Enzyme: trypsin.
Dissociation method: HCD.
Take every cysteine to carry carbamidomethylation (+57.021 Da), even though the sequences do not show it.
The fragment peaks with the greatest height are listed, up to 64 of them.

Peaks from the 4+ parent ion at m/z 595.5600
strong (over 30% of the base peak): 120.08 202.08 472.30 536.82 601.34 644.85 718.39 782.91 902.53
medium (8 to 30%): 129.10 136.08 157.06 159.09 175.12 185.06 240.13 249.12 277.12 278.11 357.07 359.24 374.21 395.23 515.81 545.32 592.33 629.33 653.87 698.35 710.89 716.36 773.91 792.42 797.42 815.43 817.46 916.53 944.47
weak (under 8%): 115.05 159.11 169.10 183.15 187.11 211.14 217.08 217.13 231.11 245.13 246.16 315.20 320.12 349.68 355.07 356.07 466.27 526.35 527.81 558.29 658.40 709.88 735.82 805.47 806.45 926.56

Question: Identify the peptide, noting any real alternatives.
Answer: APSPLYSVEFSEEPFGVIVRR - 90%

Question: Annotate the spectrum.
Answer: F immonium = 120.08; Y immonium = 136.08; int. SV-CO = 159.11; b2 = 169.10; y1 = 175.12; int. PL-CO = 183.15; int. SV = 187.11; int. PL = 211.14; int. SE = 217.08; int. PF-CO = 217.13; int. PF = 245.13; int. EF-CO = 249.12; int. EF = 277.12; y8+++ = 315.20; int. PLY = 374.21; int. PSPL = 395.23; b5 = 466.27; y8++ = 472.30; y4-NH3 = 526.35; y9-H2O++ = 527.81; y9++ = 536.82; int. PSPLY = 558.29; y10-H2O++ = 592.33; y10++ = 601.34; b6 = 629.33; y11++ = 644.85; b7-H2O = 698.35; b7 = 716.36; y12++ = 718.39; y13-H2O++ = 773.91; y13++ = 782.91; b8-H2O = 797.42; b8 = 815.43; y8-NH3 = 926.56; b9 = 944.47

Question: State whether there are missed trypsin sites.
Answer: The missed-cleavage count is 1, with no cut after R20.

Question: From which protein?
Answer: Lysosomal alpha-glucosidase (GAA, P10253), residues 204 to 224.